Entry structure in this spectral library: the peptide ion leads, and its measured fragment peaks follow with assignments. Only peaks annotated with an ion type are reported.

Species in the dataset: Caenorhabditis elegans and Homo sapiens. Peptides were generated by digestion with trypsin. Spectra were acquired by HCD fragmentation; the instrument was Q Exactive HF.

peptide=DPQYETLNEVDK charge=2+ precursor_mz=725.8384
#1 1221.57: 142 = y10-NH3
#2 1110.53: 501 = y9
#3 947.47: 334 = y8
#4 929.46: 120 = y8-H2O
#5 818.43: 311 = y7
#6 717.38: 268 = y6
#7 668.33: 106 = y11++
#8 610.79: 128 = y10-H2O++
#9 604.29: 301 = y5
#10 587.27: 126 = y5-NH3
#11 504.21: 103 = b4
#12 490.25: 137 = y4
#13 361.21: 215 = y3
#14 341.15: 456 = b3
#15 323.14: 181 = b3-H2O
#16 262.14: 538 = y2
#17 244.09: 256 = NE internal
#18 228.13: 179 = LN internal
#19 226.12: 360 = PQ internal
#20 213.09: 431 = b2
#21 200.14: 373 = LN-CO internal
#22 195.08: 296 = b2-H2O
#23 185.09: 617 = a2
#24 147.11: 775 = y1
#25 136.08: 418 = imm. Y
#26 130.09: 394 = y1-NH3
#27 129.10: 996 = y1-H2O
#28 102.06: 247 = imm. E
#29 101.07: 999 = imm. Q
Conf.: 99%

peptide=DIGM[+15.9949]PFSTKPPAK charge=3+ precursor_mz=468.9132
#1 972.55: 107 = y9
#2 875.51: 68 = y8
#3 728.43: 133 = y7
#4 486.78: 196 = y9++
#5 412.26: 352 = y4
#6 315.20: 103 = y3
#7 229.12: 85 = b2
#8 201.12: 999 = a2
#9 200.14: 66 = y2-H2O
#10 147.11: 471 = y1
#11 130.09: 305 = y1-NH3
#12 129.10: 440 = y1-H2O
#13 120.08: 575 = imm. F
#14 101.11: 80 = imm. K
Conf.: 99%

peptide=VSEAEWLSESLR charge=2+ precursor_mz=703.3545
#1 1306.63: 238 = y11
#2 1219.59: 209 = y10
#3 1090.55: 482 = y9
#4 1019.52: 651 = y8
#5 890.47: 999 = y7
#6 591.31: 955 = y5
#7 417.16: 190 = SEAE internal
#8 375.24: 259 = y3
#9 298.14: 531 = b3-H2O
#10 288.12: 506 = SEA internal
#11 187.11: 423 = b2
#12 175.12: 905 = y1
#13 169.10: 392 = b2-H2O
#14 159.11: 324 = a2
#15 159.09: 280 = imm. W
#16 158.09: 178 = y1-NH3
#17 102.06: 536 = imm. E
Conf.: 99%

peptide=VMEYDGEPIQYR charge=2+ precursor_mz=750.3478
#1 1269.58: 342 = y10
#2 1252.57: 75 = y10-H2O isotope
#3 1251.56: 74 = y10-H2O
#4 1140.53: 321 = y9
#5 977.47: 367 = y8
#6 862.44: 590 = y7
#7 676.38: 795 = y5
#8 659.35: 91 = y5-NH3
#9 466.24: 83 = y3
#10 360.16: 173 = b3
#11 339.20: 107 = PIQ internal
#12 338.18: 116 = y2
#13 302.10: 71 = DGE internal
#14 261.09: 242 = ME internal
#15 233.09: 100 = ME-CO internal
#16 231.12: 560 = b2
#17 203.12: 999 = a2
#18 187.07: 117 = GE internal
#19 175.12: 366 = y1
#20 159.08: 83 = GE-CO internal
#21 136.08: 265 = imm. Y
#22 104.05: 95 = imm. M
Conf.: 99%